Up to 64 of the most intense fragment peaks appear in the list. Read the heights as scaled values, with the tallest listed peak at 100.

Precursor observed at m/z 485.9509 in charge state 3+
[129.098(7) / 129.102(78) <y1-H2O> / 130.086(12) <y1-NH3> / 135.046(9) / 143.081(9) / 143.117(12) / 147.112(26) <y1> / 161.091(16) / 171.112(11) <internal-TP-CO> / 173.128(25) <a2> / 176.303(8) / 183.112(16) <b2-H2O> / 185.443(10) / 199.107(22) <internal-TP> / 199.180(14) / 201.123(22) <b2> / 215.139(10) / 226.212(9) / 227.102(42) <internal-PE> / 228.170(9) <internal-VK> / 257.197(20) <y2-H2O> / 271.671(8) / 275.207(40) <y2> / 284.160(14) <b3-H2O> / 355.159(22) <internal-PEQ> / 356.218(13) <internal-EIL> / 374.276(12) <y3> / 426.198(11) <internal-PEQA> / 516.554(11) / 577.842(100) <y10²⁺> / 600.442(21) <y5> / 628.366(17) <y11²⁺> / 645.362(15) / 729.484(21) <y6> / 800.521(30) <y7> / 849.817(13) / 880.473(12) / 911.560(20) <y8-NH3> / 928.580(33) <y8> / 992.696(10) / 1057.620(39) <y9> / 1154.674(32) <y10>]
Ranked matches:
1) ISTPEQAEILVKK, probability 99%
Modifications: none | Formula: C65H114N16O21 | Calculated mass: 1454.8344 Da | Protein: Candidate alpha,alpha-trehalase Glycoside hydrolase family 37 (Fjoh_1262, A5FKH1) | Position in protein: 466-478 | Species: Flavobacterium johnsoniae | Neutral mass: 1454.831 Da

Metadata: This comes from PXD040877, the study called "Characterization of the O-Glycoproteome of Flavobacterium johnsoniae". Species sampled: Flavobacterium johnsoniae UW101. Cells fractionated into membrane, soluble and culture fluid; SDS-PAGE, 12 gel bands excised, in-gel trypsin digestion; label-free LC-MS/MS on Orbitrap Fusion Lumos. Experimental condition: strain: UW101; extract: SDS-PAGE gel bands, trypsin digest. The enzyme used for digestion was trypsin. Spectra were acquired on Orbitrap Fusion Lumos.